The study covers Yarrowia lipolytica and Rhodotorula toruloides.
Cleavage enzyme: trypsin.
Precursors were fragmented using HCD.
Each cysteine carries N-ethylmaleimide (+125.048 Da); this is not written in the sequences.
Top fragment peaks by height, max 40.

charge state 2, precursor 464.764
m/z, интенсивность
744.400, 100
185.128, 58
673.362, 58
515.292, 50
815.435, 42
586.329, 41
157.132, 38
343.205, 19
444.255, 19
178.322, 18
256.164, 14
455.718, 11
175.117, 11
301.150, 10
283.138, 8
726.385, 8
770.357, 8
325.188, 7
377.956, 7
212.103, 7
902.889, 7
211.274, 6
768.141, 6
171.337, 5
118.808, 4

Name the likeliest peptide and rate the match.
1. IAASAATPAR (prob. 99%)

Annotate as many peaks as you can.
  157.132 a2
  175.117 y1
  185.128 b2
  256.164 b3
  301.150 AASA internal
  325.188 b4-H2O
  343.205 y3
  444.255 y4
  515.292 y5
  673.362 y7
  726.385 y8-H2O
  744.400 y8
  815.435 y9

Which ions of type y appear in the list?
y1, y3, y4, y5, y7, y8 and y9.